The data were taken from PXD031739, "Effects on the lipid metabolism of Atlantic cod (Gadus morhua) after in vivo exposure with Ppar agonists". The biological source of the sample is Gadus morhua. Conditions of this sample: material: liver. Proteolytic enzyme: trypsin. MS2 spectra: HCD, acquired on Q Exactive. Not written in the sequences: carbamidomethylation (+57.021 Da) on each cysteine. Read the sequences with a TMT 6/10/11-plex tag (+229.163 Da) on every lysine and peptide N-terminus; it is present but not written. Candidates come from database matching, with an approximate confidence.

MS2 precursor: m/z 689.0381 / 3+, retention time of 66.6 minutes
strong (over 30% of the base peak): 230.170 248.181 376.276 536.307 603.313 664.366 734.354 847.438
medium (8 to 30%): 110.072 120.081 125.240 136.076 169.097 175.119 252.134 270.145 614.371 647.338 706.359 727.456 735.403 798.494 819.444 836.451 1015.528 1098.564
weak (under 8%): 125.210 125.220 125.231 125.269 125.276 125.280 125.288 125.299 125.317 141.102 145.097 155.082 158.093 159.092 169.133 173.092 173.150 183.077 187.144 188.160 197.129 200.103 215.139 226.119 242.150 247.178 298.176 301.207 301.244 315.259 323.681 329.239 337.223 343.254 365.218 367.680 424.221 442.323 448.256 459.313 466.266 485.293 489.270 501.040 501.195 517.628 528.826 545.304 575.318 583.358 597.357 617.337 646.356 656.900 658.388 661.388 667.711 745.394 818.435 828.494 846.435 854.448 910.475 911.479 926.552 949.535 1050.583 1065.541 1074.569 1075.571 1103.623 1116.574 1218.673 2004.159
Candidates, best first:
1. VCNMLPATLTAQCK	99%
PTMs: only the fixed ones; Elemental formula: C82[13C]8H155N21[15N]2O25S3; Calculated mass: 2064.0936 Da; Error: -0.5 ppm; Explained intensity: 62%; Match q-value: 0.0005; Protein match: Prosaposin (psap, A0A8C4ZQK0); Neutral mass: 2064.092 Da; Residues the ladder does not order: P6-A7
Marked peaks: int(PA-CO) = 141.10 | int(AT-CO) = 145.10 | int(AT-H2O) = 155.08 | int(PA) = 169.10 | int(AT) = 173.09 | int(TL-CO) = 187.14 | int(TL-H2O) = 197.13 | int(AQ) = 200.10 | int(TL) = 215.14 | cleaved tag = 230.17 | int(PAT-H2O) = 252.13 | int(PAT) = 270.15 | a1+ = 301.24 | b1+ = 329.24 | y1+ = 376.28 | y6-H2O++ = 466.27 | b2+ = 489.27 | y2+ = 536.31 | a3+ = 575.32 | b3+ = 603.31 | y3-H2O+ = 646.36 | y3-NH3+ = 647.34 | y3+ = 664.37 | a4+ = 706.36 | b4+ = 734.35 | y4+ = 735.40 | y5-H2O+ = 818.44 | a5+ = 819.44 | y5+ = 836.45 | b5+ = 847.44 | y6+ = 949.54 | b7+ = 1015.53 | y7+ = 1050.58 | b8-H2O+ = 1098.56 | b8+ = 1116.57 | y9+ = 1218.67